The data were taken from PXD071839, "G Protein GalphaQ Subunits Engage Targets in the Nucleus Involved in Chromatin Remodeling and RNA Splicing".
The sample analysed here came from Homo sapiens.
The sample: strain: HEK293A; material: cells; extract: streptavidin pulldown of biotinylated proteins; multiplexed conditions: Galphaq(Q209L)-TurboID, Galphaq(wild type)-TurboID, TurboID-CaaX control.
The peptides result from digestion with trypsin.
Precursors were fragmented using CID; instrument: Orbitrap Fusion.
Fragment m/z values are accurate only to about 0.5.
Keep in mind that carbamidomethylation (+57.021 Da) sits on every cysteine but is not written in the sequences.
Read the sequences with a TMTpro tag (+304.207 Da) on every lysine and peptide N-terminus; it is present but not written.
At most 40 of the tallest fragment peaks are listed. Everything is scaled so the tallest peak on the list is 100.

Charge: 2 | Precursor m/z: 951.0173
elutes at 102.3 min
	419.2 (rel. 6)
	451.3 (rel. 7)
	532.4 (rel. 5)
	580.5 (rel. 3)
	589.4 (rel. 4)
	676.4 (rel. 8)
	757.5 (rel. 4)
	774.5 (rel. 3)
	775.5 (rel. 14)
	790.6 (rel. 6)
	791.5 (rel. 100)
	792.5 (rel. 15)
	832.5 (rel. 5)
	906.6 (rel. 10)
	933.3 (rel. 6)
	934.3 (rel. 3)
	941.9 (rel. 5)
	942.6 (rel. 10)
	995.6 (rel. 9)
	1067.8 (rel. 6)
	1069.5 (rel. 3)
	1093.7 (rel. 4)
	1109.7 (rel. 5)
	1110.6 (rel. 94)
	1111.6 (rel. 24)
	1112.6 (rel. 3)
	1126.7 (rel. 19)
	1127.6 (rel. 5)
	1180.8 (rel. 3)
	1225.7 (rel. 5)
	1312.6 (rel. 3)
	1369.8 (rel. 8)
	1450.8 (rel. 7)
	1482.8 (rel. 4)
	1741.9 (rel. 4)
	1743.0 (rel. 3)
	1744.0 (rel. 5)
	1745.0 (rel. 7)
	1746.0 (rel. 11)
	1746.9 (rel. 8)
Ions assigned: 451.3 -> y1 +K; 580.5 -> y2 +E; 791.5 -> y4 +PN; 906.6 -> y5 +D; 1069.5 -> y6 +Y; 1126.7 -> y7 +G; 1225.7 -> y8 +V; 1312.6 -> y9 +S; 1369.8 -> y10 +G; 1482.8 -> y11 +L; 419.2 -> b1 +N; 532.4 -> b2 +L; 589.4 -> b3 +G; 775.5 -> b5 +SV; 832.5 -> b6 +G; 995.6 -> b7 +Y; 1110.6 -> b8 +D; 1450.8 -> b11 +PNE; 774.5 -> y4-17; 1109.7 -> y7-17; 757.5 -> b5-18; 1093.7 -> b8-17; 792.5 -> y4 isotope; 1111.6 -> b8 isotope; 1127.6 -> y7 isotope
Top candidate: NLGSVGYDPNEK, 0.99
PTMs: only the fixed ones | Formula: C71[13C]14H135N17[15N]4O27 | Calculated mass: 1900.0187 Da | Bonds covered: 10 of 11 | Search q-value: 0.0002 | Protein match: Propionyl-CoA carboxylase alpha chain, mitochondrial (PCCA, P05165) | Position in protein: 50-61 | Species: Homo sapiens | Observed mass: 1900.020 Da | Order not fixed by the main ion series: P9-N10